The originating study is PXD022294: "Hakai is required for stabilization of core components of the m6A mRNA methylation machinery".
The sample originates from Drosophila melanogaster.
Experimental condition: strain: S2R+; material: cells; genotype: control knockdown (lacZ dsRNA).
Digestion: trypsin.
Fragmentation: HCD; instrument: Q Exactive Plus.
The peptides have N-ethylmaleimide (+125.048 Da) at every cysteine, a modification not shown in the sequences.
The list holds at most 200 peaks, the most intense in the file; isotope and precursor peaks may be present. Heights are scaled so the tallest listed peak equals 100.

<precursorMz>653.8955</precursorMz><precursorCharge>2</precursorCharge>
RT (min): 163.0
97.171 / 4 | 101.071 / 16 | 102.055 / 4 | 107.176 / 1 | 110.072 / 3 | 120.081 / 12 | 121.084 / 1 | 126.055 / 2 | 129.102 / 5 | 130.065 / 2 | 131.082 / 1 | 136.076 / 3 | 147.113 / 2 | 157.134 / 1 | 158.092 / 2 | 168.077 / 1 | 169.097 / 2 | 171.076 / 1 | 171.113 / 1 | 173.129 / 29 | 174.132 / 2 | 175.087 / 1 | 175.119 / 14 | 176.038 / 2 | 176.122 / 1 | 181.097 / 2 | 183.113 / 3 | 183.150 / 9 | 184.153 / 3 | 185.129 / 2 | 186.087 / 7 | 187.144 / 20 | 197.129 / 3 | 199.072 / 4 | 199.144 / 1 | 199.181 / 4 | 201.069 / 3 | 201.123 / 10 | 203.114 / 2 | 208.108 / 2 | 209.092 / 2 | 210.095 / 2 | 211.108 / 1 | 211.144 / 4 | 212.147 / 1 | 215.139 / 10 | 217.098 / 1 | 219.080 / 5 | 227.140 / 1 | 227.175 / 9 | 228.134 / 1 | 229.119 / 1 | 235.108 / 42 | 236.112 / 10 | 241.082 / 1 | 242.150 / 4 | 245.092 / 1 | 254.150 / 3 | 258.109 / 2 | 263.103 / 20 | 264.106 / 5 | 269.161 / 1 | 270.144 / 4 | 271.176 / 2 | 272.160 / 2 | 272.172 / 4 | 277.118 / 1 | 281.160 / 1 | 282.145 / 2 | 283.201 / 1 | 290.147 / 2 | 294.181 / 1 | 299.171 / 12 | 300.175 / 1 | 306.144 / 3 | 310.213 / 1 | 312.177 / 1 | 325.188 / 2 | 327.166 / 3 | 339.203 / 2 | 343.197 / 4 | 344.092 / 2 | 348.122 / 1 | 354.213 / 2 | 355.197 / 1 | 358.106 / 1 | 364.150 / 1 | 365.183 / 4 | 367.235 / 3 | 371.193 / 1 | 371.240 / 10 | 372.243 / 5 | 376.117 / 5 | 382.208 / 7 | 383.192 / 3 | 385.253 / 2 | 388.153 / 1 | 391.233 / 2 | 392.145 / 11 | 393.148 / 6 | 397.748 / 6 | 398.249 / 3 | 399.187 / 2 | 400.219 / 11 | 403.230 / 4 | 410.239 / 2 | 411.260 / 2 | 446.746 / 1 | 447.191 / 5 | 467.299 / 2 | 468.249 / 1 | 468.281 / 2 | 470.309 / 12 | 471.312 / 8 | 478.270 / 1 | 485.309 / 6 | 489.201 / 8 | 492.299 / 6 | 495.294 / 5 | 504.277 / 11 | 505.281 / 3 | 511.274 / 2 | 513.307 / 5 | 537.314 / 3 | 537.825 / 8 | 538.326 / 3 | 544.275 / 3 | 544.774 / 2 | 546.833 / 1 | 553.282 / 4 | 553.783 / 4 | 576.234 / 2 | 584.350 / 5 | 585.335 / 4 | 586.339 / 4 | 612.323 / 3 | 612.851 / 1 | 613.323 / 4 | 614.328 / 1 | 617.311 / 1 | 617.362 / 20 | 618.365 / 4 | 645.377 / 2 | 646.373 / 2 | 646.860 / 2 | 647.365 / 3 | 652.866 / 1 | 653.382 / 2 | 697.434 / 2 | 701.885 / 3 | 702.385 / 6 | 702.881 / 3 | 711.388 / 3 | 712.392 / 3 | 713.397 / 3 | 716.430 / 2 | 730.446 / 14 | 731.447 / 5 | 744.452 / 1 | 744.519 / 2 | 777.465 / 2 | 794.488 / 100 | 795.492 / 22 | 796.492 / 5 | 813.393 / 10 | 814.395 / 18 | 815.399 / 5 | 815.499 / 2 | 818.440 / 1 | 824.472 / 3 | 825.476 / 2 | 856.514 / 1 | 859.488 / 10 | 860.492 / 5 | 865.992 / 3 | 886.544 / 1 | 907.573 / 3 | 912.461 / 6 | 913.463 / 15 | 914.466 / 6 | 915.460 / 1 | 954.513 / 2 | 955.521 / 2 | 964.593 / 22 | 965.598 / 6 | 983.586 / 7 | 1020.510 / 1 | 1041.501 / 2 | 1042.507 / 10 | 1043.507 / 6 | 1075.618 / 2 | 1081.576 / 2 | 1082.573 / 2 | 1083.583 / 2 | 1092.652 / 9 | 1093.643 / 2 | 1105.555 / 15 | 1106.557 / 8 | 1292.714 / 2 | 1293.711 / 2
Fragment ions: 175.119: y1, 272.172: y2, 385.253: y3, 584.350: y5, 697.434: y6, 397.748: y7++, 907.573: y8, 964.593: y9, 1092.652: y10, 546.833: y10++, 215.139: b2, 343.197: b3, 400.219: b4, 513.307: b5, 158.092: y1-NH3, 1075.618: y10-NH3, 197.129: b2-H2O, 325.188: b3-H2O, 382.208: b4-H2O, 383.192: b4-NH3, 495.294: b5-H2O, 187.144: a2, 485.309: a5, 645.377: p-NH3++, 299.171: internal LQG, 339.203: internal QLP, 410.239: internal PLAQ, 101.071: immonium Q, 176.122: y1 13C, 300.175: internal LQG 13C, 398.249: y7++ 13C, 965.598: y9 13C
Top hit: TLQGLPLAQLPR [very strong]
Modified residues: none
Molecular formula: C59H103N17O16
Monoisotopic mass: 1305.7769 Da
Precursor error: -0.3 ppm
Share of listed intensity explained: 19%
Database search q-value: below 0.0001
Neutral mass: 1305.776 Da
Probable co-eluting peptide: DFEVCDVPVR (2+, m/z 652.30): 263.103: b2, 371.240: y3, 392.145: b3, 470.309: y4, 585.335: y5, 813.393: y6, 912.461: y7, 1041.501: y8